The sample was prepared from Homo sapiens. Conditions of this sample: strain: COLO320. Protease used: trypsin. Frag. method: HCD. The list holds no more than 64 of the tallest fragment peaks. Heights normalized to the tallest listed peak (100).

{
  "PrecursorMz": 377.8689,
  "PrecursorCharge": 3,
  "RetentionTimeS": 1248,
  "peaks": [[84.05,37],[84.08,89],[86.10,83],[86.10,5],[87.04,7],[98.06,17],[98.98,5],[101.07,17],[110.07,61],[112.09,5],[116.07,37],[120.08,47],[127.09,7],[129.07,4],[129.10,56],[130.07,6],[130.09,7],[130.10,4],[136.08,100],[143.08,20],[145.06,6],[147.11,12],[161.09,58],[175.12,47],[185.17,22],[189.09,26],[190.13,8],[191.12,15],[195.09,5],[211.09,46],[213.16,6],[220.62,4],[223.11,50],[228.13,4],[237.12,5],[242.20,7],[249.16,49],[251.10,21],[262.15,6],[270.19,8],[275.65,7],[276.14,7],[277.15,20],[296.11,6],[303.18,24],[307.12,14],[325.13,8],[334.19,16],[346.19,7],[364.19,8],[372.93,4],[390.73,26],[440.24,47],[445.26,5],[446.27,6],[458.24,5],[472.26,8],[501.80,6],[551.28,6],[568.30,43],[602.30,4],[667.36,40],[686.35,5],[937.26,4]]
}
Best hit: TSYLVQHQR, probability 0.99
Modifications: none
Matched intensity: 62%
From protein: Zinc finger protein with KRAB and SCAN domains 4 (ZKSCAN4, Q969J2)
Position in protein: 527-535
Order not fixed by the main ion series: T1-S2
Assignments: 84.05 is imm Q-NH3; 86.10 is imm L/I; 101.07 is imm Q; 110.07 is imm H; 112.09 is imm R-NH3; 136.08 is imm Y; 161.09 is a2; 175.12 is y1; 185.17 is int(LV-CO); 189.09 is b2; 213.16 is int(LV); 220.62 is y3++; 223.11 is int(SY-CO); 228.13 is int(VQ); 249.16 is int(YL-CO); 251.10 is int(SY); 276.14 is y4-NH3++; 277.15 is int(YL); 303.18 is y2; 334.19 is y5++; 364.19 is int(SYL); 390.73 is y6++; 440.24 is y3; 472.26 is y7++; 568.30 is y4; 667.36 is y5